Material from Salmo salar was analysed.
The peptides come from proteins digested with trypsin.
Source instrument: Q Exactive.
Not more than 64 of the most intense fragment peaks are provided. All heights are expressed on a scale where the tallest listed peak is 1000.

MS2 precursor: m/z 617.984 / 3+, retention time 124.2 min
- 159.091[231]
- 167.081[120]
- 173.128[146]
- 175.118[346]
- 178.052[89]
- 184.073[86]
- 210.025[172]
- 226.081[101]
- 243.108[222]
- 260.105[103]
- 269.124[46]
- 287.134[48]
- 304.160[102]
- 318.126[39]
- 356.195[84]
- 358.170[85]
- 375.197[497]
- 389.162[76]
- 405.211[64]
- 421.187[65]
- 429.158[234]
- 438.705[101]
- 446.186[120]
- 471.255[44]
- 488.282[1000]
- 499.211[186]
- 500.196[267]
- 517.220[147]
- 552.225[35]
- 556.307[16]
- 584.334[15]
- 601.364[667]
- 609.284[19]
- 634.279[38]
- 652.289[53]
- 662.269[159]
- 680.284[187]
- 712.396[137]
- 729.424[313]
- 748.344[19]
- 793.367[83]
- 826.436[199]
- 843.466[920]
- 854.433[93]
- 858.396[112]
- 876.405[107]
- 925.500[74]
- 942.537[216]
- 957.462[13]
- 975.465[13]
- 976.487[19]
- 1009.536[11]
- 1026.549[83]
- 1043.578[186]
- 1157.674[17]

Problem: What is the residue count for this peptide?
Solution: Its length is 15 residues.

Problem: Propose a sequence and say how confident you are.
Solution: QM(ox)WAYITVNQLLAER, fairly high / QMW(ox)AYITVNQLLAER, very low

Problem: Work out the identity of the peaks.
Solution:
  159.091 immonium W
  175.118 y1+
  243.108 int NQ
  287.134 y2-NH3+
  304.160 y2+
  356.195 int NQL
  358.170 y3-NH3+
  375.197 y3+
  421.187 int WAY
  471.255 y4-NH3+
  488.282 y4+
  584.334 y5-NH3+
  601.364 y5+
  712.396 y6-NH3+
  729.424 y6+
  826.436 y7-NH3+
  843.466 y7+
  925.500 y8-NH3+
  942.537 y8+
  1026.549 y9-NH3+
  1043.578 y9+

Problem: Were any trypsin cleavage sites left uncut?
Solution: Zero missed sites.

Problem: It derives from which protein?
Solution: Inter-alpha-trypsin inhibitor heavy chain H2 (LOC106609267, A0A1S3SG78), residues 573 to 587 (not unique: other genes encoding it, 1).

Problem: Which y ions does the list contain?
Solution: y1, y2, y3, y4, y5, y6, y7, y8 and y9.

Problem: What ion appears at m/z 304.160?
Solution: The peak at m/z 304.160 belongs to y2+, i.e. the last 2 residues (ER), charge 1+.